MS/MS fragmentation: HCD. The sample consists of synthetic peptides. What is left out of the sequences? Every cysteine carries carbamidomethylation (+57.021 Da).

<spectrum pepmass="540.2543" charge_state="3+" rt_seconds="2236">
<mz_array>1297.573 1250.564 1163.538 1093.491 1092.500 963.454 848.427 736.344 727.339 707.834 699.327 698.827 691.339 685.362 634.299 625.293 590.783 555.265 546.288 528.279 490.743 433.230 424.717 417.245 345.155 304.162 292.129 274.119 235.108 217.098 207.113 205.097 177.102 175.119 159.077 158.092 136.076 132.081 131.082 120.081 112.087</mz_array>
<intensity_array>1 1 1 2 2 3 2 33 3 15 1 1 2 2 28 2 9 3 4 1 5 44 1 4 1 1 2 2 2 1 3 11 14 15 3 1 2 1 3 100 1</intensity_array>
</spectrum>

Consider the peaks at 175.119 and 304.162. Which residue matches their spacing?
For a gap of 129.043, the match is glutamate (E), with residue mass 129.043.

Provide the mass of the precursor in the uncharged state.
Neutral mass = 3 × (m/z − 1.00728) = 1617.741 Da.

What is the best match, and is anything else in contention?
FGFSAEDYRELER, firm

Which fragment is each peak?
mz,ion
112.087,imm(R-NH3)
120.081,imm(F)
131.082,int. SA-CO
136.076,imm(Y)
158.092,y1-NH3
159.077,int. SA
175.119,y1
177.102,a2
205.097,b2
207.113,int. FS-CO
217.098,int. FS-H2O
235.108,int. FS
274.119,int. GFS-H2O
292.129,int. GFS
304.162,y2
417.245,y3
424.717,y6-NH3^2
433.230,y6^2
490.743,y7^2
528.279,y4-H2O
546.288,y4
555.265,y8^2
590.783,y9^2
625.293,y10-H2O^2
634.299,y10^2
685.362,y5-NH3
698.827,y11-H2O^2
699.327,y11-NH3^2
707.834,y11^2
727.339,y12-H2O^2
736.344,y12^2
848.427,y6-NH3
963.454,y7-NH3
1092.500,y8-NH3
1163.538,y9-NH3
1250.564,y10-NH3

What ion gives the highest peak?
m/z 120.081 corresponds to imm(F), i.e. the immonium ion of phenylalanine.

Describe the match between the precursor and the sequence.
The calculated m/z equals 540.2547; accordingly, the error equals -0.8 ppm.

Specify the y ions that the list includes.
y1, y2, y3, y4, y6, y7, y8, y9, y10, y11 and y12.

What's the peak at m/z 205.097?
m/z 205.097: b2, the first 2 residues (FG), charge 1+.